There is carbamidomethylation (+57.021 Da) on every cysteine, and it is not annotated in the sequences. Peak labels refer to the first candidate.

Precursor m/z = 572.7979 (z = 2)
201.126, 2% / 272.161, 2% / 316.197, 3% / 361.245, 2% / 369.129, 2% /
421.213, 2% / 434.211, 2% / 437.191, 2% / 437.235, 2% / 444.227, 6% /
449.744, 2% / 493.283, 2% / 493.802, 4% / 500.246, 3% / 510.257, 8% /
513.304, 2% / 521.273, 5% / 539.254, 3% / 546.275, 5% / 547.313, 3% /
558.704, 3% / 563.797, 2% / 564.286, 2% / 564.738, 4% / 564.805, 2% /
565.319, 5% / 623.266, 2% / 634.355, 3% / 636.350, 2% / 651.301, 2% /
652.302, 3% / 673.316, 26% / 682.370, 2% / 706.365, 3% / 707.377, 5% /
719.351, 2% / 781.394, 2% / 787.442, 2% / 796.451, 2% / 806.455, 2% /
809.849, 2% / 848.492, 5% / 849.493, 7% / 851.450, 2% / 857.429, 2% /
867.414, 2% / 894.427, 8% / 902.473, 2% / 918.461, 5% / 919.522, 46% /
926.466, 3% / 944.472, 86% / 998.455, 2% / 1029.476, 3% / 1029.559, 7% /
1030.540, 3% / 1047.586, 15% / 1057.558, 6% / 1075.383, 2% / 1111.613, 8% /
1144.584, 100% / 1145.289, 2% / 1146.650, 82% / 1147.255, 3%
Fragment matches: 1144.584 (precursor); 944.472 (y7); 673.316 (y5); 510.257 (y4); 1057.558 (y8); 444.227 (y6 2+); 926.466 (y7-H2O); 201.126 (b2); 564.286 (precursor-NH3 2+); 563.797 (precursor-H2O 2+); 719.351 (b6-NH3)
Putative IDs:
* SLGK[hydroxyisobutyryl]YTDFK (0.90)
Modified residues: hydroxyisobutyrylation on K4; Monoisotopic mass: 1143.5812 Da; Error: +0.1 ppm; Matched intensity: 45%; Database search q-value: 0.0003; Protein match: Protein O-glucosyltransferase 3 (Poglut3, G5E897); Protein positions: 203-211; Species: Mus musculus; Neutral mass: 1143.581 Da

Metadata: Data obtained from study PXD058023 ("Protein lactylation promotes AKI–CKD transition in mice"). This sample is of Mus musculus origin. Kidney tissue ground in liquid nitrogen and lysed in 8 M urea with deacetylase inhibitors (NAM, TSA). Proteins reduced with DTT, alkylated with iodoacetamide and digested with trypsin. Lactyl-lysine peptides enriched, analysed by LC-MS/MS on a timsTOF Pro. Sample details: material: kidney. Digestion of the proteins employed trypsin. Spectra from timsTOF Pro. Fragments with a clear isotope pattern were recalculated as singly charged ions.